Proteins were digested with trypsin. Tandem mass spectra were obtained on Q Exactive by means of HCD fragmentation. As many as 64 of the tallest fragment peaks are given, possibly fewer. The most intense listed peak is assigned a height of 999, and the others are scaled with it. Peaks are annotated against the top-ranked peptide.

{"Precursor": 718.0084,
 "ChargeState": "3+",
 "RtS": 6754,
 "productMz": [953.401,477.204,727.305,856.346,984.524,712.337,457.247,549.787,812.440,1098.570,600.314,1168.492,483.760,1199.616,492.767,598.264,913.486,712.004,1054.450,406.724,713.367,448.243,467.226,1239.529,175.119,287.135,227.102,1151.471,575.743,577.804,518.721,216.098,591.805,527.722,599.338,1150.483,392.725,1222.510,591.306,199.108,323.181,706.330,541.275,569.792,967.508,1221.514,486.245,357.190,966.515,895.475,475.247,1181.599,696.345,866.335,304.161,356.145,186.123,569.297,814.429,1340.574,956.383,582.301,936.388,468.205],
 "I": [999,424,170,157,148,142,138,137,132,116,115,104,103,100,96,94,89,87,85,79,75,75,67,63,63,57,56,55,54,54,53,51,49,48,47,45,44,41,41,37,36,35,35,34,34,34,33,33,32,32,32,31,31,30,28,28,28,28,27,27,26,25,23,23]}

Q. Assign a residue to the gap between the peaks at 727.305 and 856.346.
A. The distance between the peaks is 129.041, which fits the residue mass of glutamate (E), 129.043.

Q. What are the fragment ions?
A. 175.119 = y1, 186.123 = b2, 199.108 = int. TP, 216.098 = int. NT, 227.102 = int. PE, 287.135 = y2-NH3, 304.161 = y2, 323.181 = b3, 356.145 = int. PEE, 357.190 = b6(2+), 406.724 = b7(2+), 448.243 = b8-H2O(2+), 457.247 = b8(2+), 467.226 = y3, 477.204 = y7(2+), 483.760 = b9-H2O(2+), 486.245 = b4, 492.767 = b9(2+), 518.721 = y8-H2O(2+), 541.275 = b10-NH3(2+), 549.787 = b10(2+), 575.743 = y9-H2O(2+), 582.301 = b5-NH3, 591.306 = b11-H2O(2+), 591.805 = b11-H2O(2+)+i, 598.264 = y4, 600.314 = b11(2+), 696.345 = b6-NH3, 712.004 = precursor-H2O(3+), 712.337 = precursor-NH3(3+), 713.367 = b6, 727.305 = y5, 812.440 = b7, 856.346 = y6, 895.475 = b8-H2O, 913.486 = b8, 953.401 = y7, 966.515 = b9-H2O, 984.524 = b9, 1054.450 = y8, 1098.570 = b10, 1150.483 = y9-H2O, 1151.471 = y9-NH3, 1168.492 = y9, 1181.599 = b11-H2O, 1199.616 = b11, 1221.514 = y10-H2O, 1222.510 = y10-NH3, 1239.529 = y10, 1340.574 = y11

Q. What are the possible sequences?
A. KGHYLNVTANTPEEMYER - very high

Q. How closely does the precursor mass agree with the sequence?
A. The calculated m/z is 718.0091, so the error is -1.0 ppm.